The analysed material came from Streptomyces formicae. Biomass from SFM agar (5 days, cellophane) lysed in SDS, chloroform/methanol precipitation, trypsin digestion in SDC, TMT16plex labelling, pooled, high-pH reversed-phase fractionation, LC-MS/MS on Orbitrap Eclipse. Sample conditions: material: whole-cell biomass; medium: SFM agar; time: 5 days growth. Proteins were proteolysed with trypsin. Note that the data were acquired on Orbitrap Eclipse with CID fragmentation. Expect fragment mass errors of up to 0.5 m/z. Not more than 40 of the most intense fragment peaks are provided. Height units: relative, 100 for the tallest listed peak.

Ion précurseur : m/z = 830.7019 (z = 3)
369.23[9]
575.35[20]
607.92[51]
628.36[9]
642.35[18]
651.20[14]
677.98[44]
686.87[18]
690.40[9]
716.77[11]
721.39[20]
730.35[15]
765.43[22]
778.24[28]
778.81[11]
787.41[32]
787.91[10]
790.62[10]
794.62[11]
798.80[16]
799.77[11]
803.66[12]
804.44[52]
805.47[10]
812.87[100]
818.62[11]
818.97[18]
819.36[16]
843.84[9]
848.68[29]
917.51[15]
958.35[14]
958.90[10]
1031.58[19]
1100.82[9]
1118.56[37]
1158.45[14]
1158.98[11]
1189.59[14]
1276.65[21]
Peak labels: y5 at 575.35; y6 at 690.40; y7 at 804.44; y8 at 917.51; y9 at 1031.58; y10 at 1118.56; y11 at 1189.59; y12 at 1276.65; b2 at 628.36; b3 at 765.43; b7²⁺ at 607.92; b9²⁺ at 686.87; b10²⁺ at 730.35; b11²⁺ at 787.41; b12²⁺ at 843.84; b14²⁺ at 958.35; b18²⁺ at 1158.45; b9-H2O²⁺ at 677.98; b10-H2O²⁺ at 721.39; b11-NH3²⁺ or b11-H2O²⁺ at 778.81; y7 M+1 at 805.47
Putative IDs: {"(+304.21)-C(+57.02)YHSSC(+57.02)DSASNINDTALDR": "99%"}
Modified residues: a TMTpro tag on the N-terminus, carbamidomethylation on C1 and carbamidomethylation on C6; Formula: C93[13C]7H157N29[15N]2O39S2; Mass error: -1.3 ppm; Protein: Aminopeptidase Y (Arg, Lys, Leu preference) (KY5_6276c, A0A291QII5); Position in protein: 289-307; Organism: Streptomyces formicae; Neutral mass: 2489.084 Da; Order not fixed by the main ion series: C1-Y2, S4-D7, T15-D18